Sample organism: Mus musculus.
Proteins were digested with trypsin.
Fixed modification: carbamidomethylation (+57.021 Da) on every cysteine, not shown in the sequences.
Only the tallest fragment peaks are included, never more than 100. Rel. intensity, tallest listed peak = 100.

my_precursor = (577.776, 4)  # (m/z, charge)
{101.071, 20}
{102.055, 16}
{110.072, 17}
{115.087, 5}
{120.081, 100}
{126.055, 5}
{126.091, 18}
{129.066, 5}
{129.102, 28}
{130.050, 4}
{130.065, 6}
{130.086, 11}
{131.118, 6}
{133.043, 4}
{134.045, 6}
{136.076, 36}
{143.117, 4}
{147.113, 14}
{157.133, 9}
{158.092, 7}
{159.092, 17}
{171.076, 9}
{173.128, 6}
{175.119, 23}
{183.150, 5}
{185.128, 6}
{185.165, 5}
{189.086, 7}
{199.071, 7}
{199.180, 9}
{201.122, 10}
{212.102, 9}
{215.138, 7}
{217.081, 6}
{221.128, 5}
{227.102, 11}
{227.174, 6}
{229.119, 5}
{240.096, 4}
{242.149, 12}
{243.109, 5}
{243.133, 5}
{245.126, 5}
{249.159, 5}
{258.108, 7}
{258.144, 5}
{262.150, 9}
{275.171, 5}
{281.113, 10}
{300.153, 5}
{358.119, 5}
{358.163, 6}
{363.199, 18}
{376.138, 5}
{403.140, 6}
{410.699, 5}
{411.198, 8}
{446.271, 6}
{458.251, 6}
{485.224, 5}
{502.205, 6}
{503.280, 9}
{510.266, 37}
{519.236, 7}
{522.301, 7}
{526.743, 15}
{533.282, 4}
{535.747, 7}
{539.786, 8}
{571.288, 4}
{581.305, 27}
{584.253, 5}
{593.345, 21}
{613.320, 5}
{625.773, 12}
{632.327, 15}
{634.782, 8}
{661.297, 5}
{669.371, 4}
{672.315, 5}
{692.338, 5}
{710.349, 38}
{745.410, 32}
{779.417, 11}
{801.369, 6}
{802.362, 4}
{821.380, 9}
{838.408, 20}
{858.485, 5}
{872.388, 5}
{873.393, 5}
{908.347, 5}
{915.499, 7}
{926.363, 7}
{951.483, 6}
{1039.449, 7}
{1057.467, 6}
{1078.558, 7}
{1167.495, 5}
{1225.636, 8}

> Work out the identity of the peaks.
120.08	immonium F
710.35	y_6
510.27	y_4
136.08	immonium Y
581.31	y_5
175.12	y_1
838.41	y_7
101.07	immonium Q
363.20	y_3
110.07	immonium H
102.06	a_1
242.15	LQ internal
201.12	SL internal
821.38	y_7-NH3
157.13	AL-CO internal
262.15	y_2
411.20	y_7-NH3++
634.78	b_11-H2O++
199.07	b_2-H2O
189.09	a_2
926.36	b_8-H2O
258.11	QE internal
158.09	y_1-NH3
1039.45	b_9-H2O
185.13	AL internal
1057.47	b_9
951.48	y_8
173.13	SL-CO internal
217.08	b_2
245.13	y_2-NH3
410.70	y_7-H2O++
584.25	b_10-H2O++
692.34	y_6-H2O
1167.50	b_10-H2O
240.10	QE-H2O internal

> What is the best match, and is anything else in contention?
#1 ESPYDHQSLQTALQEAFTSR 0.99